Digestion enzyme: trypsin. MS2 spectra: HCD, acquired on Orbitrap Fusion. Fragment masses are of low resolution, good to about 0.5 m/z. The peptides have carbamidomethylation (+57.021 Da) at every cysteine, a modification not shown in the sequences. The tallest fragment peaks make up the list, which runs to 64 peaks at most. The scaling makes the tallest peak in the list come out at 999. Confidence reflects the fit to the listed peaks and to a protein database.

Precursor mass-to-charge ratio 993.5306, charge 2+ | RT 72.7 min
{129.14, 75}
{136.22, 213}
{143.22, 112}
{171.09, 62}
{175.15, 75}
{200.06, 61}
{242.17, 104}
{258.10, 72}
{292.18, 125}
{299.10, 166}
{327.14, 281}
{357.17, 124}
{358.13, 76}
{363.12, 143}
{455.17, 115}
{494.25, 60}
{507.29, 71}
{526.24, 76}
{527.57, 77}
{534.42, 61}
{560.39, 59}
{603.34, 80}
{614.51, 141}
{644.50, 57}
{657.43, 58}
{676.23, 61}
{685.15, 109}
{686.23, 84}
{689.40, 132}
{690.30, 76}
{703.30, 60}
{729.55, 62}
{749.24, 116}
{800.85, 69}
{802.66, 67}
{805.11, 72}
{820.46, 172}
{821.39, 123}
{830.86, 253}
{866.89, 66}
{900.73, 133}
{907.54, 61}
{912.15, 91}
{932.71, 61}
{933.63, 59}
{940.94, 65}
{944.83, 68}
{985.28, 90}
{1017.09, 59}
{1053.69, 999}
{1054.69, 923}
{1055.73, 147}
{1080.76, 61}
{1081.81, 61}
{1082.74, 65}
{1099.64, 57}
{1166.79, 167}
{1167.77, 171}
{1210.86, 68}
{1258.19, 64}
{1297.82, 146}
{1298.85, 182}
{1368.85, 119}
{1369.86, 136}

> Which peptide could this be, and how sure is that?
YYYQAMIPVKDAALLAR 99%

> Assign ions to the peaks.
y1	175.15
y6	614.51
y7	729.55
y10	1053.69
y10^2	527.57
y11	1166.79
y12	1297.82
y13	1368.85
y13^2	685.15
y15^2	830.86
y16^2	912.15
b2	327.14
b5	689.40
b6	820.46
a2	299.10
b5 isotope	690.30

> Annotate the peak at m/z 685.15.
m/z 685.15 = y13^2; the last 13 residues (AMIPVKDAALLAR), charge 2+.